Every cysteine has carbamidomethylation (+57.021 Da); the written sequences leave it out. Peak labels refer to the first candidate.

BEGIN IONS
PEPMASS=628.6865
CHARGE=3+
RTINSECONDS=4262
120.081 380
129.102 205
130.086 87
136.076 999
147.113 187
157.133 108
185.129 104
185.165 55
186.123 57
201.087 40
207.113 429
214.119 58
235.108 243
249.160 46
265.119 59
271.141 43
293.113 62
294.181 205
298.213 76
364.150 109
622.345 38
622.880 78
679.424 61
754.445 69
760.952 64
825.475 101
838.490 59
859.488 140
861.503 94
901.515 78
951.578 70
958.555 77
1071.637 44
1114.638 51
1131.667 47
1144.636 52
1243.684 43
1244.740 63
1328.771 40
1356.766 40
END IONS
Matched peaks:
147.113 → y1 +K
294.181 → y2 +F
1131.667 → y9
1244.740 → y10 +L
622.880 → y10^2
679.424 → y11^2 +I
760.952 → y12^2 +Y
825.475 → y13^2 +E
235.108 → b2 +YA
364.150 → b3 +E
129.102 → y1-H2O
130.086 → y1-NH3
1114.638 → y9-NH3
207.113 → a2
201.087 → internal AE
265.119 → internal EY-CO
293.113 → internal EY
120.081 → Imm-F
136.076 → Imm-Y
Proposed sequence: YAEYILNRPPIFIFK
Posterior probability: 99%
Mods: none; Elemental formula: C94H138N20O21; Matched intensity: 71%; Order taken from the database: Y1-A2, N7-I13
Likely co-fragmented peptide: AILVSALDNLVK, 2+, precursor 628.39. Ions: b2 185.129, b3 298.213, y8 859.488, y9 958.555, y10 1071.637

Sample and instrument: Enzyme used for proteolysis: trypsin. MS/MS on Orbitrap Exploris 480, fragmentation by HCD.